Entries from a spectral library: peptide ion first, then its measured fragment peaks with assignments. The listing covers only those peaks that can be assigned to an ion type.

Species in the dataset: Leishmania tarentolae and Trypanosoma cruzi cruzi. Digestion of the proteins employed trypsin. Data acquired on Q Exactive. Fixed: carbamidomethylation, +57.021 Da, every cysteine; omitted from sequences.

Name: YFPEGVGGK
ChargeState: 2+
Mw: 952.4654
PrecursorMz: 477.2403
mzs: [70.066, 72.082, 84.081, 120.081, 129.102, 136.076, 227.103, 261.156, 283.144, 322.173, 417.246, 546.288, 625.335, 643.340]
intensities: [39, 5, 5, 50, 9, 100, 5, 13, 73, 8, 16, 8, 7, 47]
ann: ["immonium P", "immonium V", "immonium K-NH3", "immonium F", "y1-H2O", "immonium Y", "int. PE", "y3", "a2", "y7²⁺", "y5", "y6", "y7-H2O", "y7"]
Probability: 0.99

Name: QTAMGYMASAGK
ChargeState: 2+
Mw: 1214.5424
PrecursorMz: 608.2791
mzs: [84.045, 84.081, 101.071, 104.053, 129.102, 130.087, 136.076, 147.113, 202.119, 204.135, 212.103, 213.087, 230.114, 275.171, 283.140, 284.123, 301.152, 352.132, 362.203, 433.241, 472.187, 564.282, 599.273, 727.346, 784.367, 915.406, 986.450]
intensities: [29, 22, 33, 54, 41, 14, 18, 21, 24, 50, 43, 13, 43, 30, 26, 17, 15, 12, 56, 47, 20, 38, 21, 25, 100, 29, 47]
ann: ["immonium Q-NH3", "immonium K-NH3", "a1", "immonium M", "y1-H2O", "y1-NH3", "immonium Y", "y1", "a2", "y2", "b2-H2O", "b2-NH3", "b2", "y3", "b3-H2O", "b3-NH3", "b3", "int. MGY", "y4", "y5", "b5-NH3", "y6", "prec-H2O²⁺", "y7", "y8", "y9", "y10"]
Probability: 0.99

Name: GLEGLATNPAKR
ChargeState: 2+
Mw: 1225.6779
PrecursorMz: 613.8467
mzs: [86.097, 102.055, 143.118, 171.112, 175.119, 187.071, 282.146, 297.191, 300.155, 357.176, 370.214, 379.219, 435.760, 442.268, 455.266, 464.272, 470.263, 471.303, 519.789, 528.792, 585.345, 604.841, 642.344, 686.394, 740.404, 757.431, 870.514, 927.536, 1038.571, 1056.572]
intensities: [26, 11, 76, 50, 23, 11, 6, 5, 12, 17, 4, 8, 6, 14, 4, 19, 6, 30, 21, 35, 22, 8, 5, 55, 5, 100, 18, 58, 6, 26]
ann: ["immonium L/I", "immonium E", "a2", "b2", "y1", "int. EG", "b3-H2O", "int. PAK", "b3", "b4", "y7-H2O²⁺", "y7²⁺", "y8²⁺", "a5", "y9-H2O²⁺", "y9²⁺", "b5", "y4", "y10-H2O²⁺", "y10²⁺", "y5", "prec-H2O²⁺", "b7", "y6", "y7-NH3", "y7", "y8", "y9", "y10-H2O", "y10"]
Probability: 0.99

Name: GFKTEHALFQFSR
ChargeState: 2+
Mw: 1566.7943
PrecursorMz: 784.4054
mzs: [158.091, 175.119, 177.101, 434.234, 503.267, 537.276, 563.283, 682.357, 682.859, 684.345, 775.399, 797.429, 868.466, 1005.521, 1134.565, 1235.622]
intensities: [16, 23, 24, 26, 30, 24, 22, 45, 46, 39, 23, 53, 61, 100, 47, 99]
ann: ["y1-NH3", "y1", "a2", "b4", "y8²⁺", "y4", "b5", "y11²⁺", "y11²⁺+i", "y5", "prec-H2O²⁺", "y6", "y7", "y8", "y9", "y10"]
Probability: 0.99